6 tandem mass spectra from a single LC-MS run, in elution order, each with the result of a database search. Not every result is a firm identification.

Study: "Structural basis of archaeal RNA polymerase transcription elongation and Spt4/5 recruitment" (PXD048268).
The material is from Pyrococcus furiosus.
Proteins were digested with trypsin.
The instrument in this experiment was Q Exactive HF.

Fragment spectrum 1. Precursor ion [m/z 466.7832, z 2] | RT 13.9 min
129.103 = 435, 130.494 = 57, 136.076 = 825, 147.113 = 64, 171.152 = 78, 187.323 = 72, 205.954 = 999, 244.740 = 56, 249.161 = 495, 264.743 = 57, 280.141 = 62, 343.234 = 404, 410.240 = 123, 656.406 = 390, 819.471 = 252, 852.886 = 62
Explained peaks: {"y1": 147.113, "y3": 343.234, "y6": 656.406, "y7": 819.471, "y7^2": 410.240, "y1-18": 129.103, "a2": 249.161, "Y immonium": 136.076}
ID: LYGQKPVK
Estimated confidence: 85%
Theoretical neutral mass: 931.5491 Da | Precursor error: +2.9 ppm | Protein's organism: Pyrococcus furiosus | Neutral mass: 931.552 Da

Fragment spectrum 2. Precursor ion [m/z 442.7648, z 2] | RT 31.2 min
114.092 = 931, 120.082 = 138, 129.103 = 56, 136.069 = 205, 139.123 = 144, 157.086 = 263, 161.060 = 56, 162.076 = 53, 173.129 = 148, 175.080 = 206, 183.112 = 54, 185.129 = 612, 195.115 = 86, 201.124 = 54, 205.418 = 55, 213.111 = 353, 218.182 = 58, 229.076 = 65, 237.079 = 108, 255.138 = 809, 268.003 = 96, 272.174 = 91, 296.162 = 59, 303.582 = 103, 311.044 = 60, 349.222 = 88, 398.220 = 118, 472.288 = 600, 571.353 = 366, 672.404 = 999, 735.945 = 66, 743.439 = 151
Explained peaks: no ion series assigned
ID: unknown
Neutral mass: 883.515 Da

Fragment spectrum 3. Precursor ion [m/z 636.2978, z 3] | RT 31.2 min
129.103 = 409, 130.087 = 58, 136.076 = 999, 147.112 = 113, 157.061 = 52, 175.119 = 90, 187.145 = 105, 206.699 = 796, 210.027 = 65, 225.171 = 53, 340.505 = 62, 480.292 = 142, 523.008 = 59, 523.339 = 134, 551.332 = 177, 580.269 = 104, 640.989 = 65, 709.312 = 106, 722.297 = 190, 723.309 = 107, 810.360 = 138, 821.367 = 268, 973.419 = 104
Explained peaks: no ion series assigned
ID: unassigned
Neutral mass: 1905.872 Da

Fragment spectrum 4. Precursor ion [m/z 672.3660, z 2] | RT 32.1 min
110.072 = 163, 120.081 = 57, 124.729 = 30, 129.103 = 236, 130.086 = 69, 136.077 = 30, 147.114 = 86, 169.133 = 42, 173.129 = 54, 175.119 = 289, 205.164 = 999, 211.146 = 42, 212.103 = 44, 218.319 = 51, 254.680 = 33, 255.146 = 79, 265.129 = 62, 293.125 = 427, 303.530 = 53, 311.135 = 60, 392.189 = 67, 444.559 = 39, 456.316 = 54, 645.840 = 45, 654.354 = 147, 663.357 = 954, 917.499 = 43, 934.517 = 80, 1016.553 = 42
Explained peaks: no ion series assigned
ID: no confident match
Neutral mass: 1342.717 Da

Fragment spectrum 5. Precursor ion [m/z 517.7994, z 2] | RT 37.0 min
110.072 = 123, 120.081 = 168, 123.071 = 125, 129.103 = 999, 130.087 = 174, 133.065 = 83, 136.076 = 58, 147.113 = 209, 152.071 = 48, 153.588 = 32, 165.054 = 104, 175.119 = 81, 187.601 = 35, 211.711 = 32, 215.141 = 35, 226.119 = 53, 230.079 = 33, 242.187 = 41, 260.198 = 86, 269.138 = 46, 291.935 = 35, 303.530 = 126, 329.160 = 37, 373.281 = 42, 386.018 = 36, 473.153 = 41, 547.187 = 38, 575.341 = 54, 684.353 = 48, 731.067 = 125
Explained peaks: no ion series assigned
ID: unassigned
Neutral mass: 1033.584 Da

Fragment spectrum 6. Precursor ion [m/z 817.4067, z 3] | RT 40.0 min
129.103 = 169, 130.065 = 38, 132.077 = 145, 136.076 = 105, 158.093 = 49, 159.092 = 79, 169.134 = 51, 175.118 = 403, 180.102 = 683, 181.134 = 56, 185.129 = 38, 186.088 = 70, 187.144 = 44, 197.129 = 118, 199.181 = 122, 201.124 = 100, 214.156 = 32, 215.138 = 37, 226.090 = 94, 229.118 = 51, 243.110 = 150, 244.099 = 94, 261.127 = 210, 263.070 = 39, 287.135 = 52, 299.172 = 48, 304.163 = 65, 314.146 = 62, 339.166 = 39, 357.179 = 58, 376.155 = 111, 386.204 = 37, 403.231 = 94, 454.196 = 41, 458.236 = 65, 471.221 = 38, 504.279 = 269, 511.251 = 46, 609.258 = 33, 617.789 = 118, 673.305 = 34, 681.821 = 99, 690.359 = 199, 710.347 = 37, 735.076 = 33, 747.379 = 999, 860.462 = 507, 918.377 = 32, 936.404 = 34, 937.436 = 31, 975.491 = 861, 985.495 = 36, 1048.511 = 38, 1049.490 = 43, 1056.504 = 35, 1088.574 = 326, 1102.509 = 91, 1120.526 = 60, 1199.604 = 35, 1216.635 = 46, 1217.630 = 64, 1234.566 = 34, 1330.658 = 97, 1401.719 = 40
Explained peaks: no ion series assigned
ID: no reliable match
Neutral mass: 2449.198 Da